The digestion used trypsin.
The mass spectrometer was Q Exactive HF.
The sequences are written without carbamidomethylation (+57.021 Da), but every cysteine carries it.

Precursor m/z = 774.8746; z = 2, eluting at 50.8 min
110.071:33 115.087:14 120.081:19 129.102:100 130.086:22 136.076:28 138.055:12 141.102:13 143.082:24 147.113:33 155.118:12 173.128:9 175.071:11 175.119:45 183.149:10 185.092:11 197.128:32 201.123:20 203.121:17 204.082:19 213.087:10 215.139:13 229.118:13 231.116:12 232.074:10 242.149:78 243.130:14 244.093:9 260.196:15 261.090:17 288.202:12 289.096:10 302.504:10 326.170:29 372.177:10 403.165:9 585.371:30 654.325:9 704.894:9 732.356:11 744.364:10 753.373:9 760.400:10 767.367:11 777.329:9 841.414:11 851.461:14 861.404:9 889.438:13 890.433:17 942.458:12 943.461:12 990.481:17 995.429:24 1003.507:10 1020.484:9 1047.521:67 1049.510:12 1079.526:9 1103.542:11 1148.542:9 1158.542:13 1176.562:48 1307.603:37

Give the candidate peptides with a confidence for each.
1. AAVMEGTEEEEIIK (99%)

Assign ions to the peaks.
115.087 [a2], 129.102 [y1-H2O], 130.086 [y1-NH3], 143.082 [b2], 147.113 [y1], 242.149 [b3], 260.196 [y2], 372.177 [internal EEI], 760.400 [y6], 1047.521 [y9], 1158.542 [y10-H2O], 1176.562 [y10], 1307.603 [y11]

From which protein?
Cytochrome c oxidase assembly protein COX20, mitochondrial (100121768, A0A7M7GAB3), residues 90 to 103.

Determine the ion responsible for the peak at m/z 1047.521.
mz=1047.521; ion=y9; description=the last 9 residues (GTEEEEIIK), charge 1+

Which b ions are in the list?
b2 and b3.

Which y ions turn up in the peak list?
y1, y2, y6, y9, y10 and y11.